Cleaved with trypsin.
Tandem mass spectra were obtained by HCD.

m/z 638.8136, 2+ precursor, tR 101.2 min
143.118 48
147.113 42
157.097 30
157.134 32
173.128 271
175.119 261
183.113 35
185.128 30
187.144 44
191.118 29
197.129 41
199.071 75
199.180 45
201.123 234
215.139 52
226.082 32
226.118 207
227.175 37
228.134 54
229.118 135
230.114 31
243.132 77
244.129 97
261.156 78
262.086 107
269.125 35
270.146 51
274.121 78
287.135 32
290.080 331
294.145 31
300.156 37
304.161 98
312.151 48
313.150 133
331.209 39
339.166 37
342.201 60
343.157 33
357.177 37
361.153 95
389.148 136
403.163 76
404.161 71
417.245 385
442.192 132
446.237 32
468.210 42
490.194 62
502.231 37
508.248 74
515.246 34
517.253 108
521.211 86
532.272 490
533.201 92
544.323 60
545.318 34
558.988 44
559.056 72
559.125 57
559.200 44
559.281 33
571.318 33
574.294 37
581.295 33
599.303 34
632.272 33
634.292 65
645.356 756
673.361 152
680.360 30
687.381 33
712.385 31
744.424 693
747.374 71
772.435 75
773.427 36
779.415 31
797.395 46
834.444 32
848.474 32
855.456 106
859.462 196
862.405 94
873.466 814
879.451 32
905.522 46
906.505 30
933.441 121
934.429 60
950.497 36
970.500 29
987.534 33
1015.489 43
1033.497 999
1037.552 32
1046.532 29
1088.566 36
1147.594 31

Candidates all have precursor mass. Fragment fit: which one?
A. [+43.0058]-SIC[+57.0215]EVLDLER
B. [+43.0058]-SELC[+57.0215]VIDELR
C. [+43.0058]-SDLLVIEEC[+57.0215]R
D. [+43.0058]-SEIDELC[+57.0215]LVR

Option: A; peptide: [+43.0058]-SIC[+57.0215]EVLDLER.

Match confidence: 0.99
Assignments: 175.119 -> y1; 201.123 -> internal EV-CO; 215.139 -> internal LE-CO; 226.118 -> b2-H2O; 229.118 -> internal EV; 243.132 -> internal LE; 244.129 -> b2; 262.086 -> internal C[+57.0215]E-CO; 274.121 -> internal IC[+57.0215]; 287.135 -> y2-NH3; 290.080 -> internal C[+57.0215]E; 304.161 -> y2; 342.201 -> internal EVL; 389.148 -> internal C[+57.0215]EV; 403.163 -> internal IC[+57.0215]E; 404.161 -> b3; 417.245 -> y3; 502.231 -> internal IC[+57.0215]EV; 508.248 -> y8-H2O++; 515.246 -> y4-NH3; 517.253 -> y8++; 532.272 -> y4; 533.201 -> b4; 632.272 -> b5; 645.356 -> y5; 744.424 -> y6; 855.456 -> y7-H2O; 873.466 -> y7; 1015.489 -> y8-H2O; 1033.497 -> y8